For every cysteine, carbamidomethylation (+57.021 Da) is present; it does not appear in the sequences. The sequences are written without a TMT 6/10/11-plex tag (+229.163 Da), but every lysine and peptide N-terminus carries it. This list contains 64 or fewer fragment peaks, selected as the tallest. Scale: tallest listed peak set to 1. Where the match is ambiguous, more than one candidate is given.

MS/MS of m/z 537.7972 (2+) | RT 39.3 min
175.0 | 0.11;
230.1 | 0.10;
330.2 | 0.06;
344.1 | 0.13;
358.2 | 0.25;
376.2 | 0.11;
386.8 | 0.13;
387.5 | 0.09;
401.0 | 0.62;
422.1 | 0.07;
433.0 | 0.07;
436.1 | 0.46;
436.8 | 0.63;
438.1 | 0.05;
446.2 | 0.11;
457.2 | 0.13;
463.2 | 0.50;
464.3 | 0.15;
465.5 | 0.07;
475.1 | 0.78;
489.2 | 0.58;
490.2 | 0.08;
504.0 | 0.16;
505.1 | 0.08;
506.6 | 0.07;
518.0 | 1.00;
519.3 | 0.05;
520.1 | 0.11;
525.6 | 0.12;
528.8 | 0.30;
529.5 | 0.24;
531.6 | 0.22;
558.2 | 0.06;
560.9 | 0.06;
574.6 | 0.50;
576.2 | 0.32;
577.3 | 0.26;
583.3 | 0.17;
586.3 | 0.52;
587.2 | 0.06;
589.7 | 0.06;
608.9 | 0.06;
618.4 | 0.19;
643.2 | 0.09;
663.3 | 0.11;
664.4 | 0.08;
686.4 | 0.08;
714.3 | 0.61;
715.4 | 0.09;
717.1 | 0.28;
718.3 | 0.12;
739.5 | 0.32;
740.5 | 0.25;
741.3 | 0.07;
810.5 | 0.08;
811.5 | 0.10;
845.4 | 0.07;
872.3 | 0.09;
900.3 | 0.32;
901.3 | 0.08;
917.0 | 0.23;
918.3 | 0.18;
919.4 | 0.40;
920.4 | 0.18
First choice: QVEGAWR (99%)
Elemental formula: C45[13C]4H76N13[15N]O13
Calculated monoisotopic mass: 1073.5821 Da
Precursor mass error: -2.1 ppm
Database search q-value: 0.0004
Measured neutral mass: 1073.580 Da
Marked peaks: {"175.0": "y1", "330.2": "a1", "344.1": "y2-NH3", "358.2": "b1", "457.2": "b2", "489.2": "y4", "490.2": "y4 iso1", "528.8": "parent-H2O²⁺", "558.2": "a3", "586.3": "b3", "587.2": "b3 iso1", "618.4": "y5", "643.2": "b4", "714.3": "b5", "715.4": "b5 iso1", "717.1": "y6", "718.3": "y6 iso1", "900.3": "b6", "901.3": "b6 iso1"}

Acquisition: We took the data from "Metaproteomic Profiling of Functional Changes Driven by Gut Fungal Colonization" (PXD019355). Sample species: Mus musculus. The sample: material: jejunal tissue. Protease for the digest: trypsin. For these measurements the instrument was Orbitrap Fusion Lumos and fragmentation was done by CID. Fragment m/z values are accurate only to about 0.5.